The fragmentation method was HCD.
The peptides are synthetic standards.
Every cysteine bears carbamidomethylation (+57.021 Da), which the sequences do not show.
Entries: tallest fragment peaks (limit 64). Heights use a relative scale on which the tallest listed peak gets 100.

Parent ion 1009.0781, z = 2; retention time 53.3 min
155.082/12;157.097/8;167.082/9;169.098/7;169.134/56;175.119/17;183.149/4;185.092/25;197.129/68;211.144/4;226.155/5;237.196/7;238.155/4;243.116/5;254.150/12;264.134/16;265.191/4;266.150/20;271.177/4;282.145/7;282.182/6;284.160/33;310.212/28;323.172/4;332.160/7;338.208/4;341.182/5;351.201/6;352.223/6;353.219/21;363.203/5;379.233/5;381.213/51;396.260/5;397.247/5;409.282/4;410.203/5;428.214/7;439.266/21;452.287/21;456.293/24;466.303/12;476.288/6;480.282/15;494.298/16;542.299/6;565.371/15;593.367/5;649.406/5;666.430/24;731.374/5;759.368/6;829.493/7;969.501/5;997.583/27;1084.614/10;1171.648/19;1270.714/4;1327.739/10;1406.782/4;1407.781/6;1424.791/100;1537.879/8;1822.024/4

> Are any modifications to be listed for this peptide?
None to report.

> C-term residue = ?
Arginine (R)

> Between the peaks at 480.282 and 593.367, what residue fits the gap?
The step is 113.085; leucine or isoleucine (L/I) has residue mass 113.084 and matches it.

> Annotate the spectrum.
y1+ +R 175.12, y4+ +PAL 456.29, y6+ +PI 666.43, y7+ +Y 829.49, y9+ +PA 997.58, y10+ +S 1084.61, y11+ +S 1171.65, y12+ +V 1270.71, y13+ +G 1327.74, y14+ +P 1424.79, y15+ +L 1537.88, b2+ +VP 197.13, b3+ +S 284.16, b4+ +P 381.21, b5+ +V 480.28, b6+ +L 593.37, y2-NH3+ 271.18, y4-NH3+ 439.27, y6-NH3+ 649.41, y14-H2O+ 1406.78, b3-H2O+ 266.15, b4-H2O+ 363.20, a2+ 169.13, a4+ 353.22, a5+ 452.29, a6+ 565.37, int. PG 155.08, int. GV 157.10, int. PS-H2O 167.08, int. PA 169.10, int. LP-CO 183.15, int. PS 185.09, int. LP 211.14, int. PGV 254.15, int. PSP-H2O 264.13, int. PSP 282.15, int. IPA 282.18, int. PVL 310.21, int. PAY 332.16, int. PGVS 341.18, int. PIPA 379.23, int. SPVL 397.25, int. PGVSS 428.21, int. PSPVL 494.30, int. PAYPI 542.30, y14-H2O+ iso1 1407.78

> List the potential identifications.
VPSPVLPGVSSPAYPIPALR (confidence 99%)